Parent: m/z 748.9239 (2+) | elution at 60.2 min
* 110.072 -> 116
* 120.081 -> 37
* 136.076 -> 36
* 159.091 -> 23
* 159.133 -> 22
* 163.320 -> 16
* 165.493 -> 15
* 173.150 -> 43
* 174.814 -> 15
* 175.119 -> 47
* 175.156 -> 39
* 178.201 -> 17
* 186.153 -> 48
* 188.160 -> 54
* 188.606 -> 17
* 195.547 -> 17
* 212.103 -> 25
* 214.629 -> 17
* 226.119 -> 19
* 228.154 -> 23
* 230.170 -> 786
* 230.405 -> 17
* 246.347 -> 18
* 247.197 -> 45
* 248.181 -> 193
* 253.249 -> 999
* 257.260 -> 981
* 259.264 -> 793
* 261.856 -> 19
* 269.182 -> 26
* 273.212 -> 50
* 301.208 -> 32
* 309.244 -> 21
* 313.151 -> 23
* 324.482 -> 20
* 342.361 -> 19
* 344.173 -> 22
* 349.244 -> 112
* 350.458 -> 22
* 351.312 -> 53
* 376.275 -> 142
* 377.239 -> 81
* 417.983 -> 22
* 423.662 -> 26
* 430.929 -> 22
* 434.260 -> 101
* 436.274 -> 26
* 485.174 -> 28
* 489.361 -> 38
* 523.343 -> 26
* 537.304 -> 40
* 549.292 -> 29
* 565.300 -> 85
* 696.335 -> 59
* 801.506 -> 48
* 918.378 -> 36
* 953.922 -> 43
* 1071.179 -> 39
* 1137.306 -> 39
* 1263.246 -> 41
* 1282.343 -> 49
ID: [+229.1629]-FGMMPSQLK[+229.1629] (highly likely, 90%)
Elemental formula: C62[13C]8H115N13[15N]2O16S2
Calculated mass: 1495.8297 Da
Precursor error: +2.4 ppm
Bond coverage: 6 of 8
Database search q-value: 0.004
Fragment assignments: 120.081 immonium F | 230.170 intact tag | 349.244 a(1) | 376.275 y(1) | 377.239 b(1) | 434.260 b(2) | 489.361 y(2) | 537.304 a(3) | 565.300 b(3) | 696.335 b(4) | 801.506 y(5)

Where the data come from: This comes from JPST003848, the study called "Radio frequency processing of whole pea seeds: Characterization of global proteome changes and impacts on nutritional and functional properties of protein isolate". Sampled organism(s): Lathyrus oleraceus subsp. oleraceus. Recorded for this sample: material: seed protein isolate. Enzyme: trypsin. The peptides were measured on Q Exactive.